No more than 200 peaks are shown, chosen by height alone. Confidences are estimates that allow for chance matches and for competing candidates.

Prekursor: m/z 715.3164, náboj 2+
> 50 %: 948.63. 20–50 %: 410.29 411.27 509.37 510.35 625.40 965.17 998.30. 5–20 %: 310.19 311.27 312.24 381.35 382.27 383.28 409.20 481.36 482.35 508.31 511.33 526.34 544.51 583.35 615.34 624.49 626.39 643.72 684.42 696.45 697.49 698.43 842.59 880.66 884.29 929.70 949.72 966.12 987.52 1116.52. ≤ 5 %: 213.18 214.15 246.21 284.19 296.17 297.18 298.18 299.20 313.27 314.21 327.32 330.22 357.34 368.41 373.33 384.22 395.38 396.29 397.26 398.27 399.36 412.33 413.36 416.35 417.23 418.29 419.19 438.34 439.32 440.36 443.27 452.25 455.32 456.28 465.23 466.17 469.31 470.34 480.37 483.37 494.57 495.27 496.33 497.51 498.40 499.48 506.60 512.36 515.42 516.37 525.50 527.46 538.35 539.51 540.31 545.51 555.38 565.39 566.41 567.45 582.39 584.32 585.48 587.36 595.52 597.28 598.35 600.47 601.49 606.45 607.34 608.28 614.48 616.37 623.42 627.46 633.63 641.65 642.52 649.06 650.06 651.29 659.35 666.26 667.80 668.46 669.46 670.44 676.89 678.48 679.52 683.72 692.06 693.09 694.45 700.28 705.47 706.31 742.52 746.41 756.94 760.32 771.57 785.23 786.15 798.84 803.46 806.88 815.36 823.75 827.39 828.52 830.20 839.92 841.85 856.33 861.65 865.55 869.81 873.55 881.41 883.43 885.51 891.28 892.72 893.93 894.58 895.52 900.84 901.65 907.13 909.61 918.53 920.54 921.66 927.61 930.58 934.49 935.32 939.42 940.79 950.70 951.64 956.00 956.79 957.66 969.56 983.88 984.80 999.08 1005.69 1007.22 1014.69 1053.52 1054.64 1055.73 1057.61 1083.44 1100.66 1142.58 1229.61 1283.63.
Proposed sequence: AEIEGDMGDSHVGL - good, 90%
Mods: none | Elemental formula: C58H92N16O24S | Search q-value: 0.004 | From protein: Protein RecA (recA, P16971) | Precursor neutral mass: 1428.618 Da | Termini: one end was not made by the enzyme
Peak identities: 296.17 is b3-H2O | 314.21 is b3 | 443.27 is b4 | 482.35 is b5-H2O | 483.37 is b5-H2O isotope | 597.28 is b6-H2O | 598.35 is b6-H2O isotope | 615.34 is b6 | 616.37 is b6 isotope | 684.42 is y7 | 746.41 is b7 | 815.36 is y8 | 987.52 is y10 | 1116.52 is y11 | 1229.61 is y12

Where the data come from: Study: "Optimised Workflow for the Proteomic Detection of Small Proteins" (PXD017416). Source organism: Bacillus subtilis subsp. subtilis str. 168. The sample: strain: 168 trp+; material: cells (intracellular proteins); extract: Lys-C digest; method: LTQ Orbitrap Elite, CID. Acquired with CID fragmentation. Fragments were measured at unit resolution, so match them within 0.5 m/z.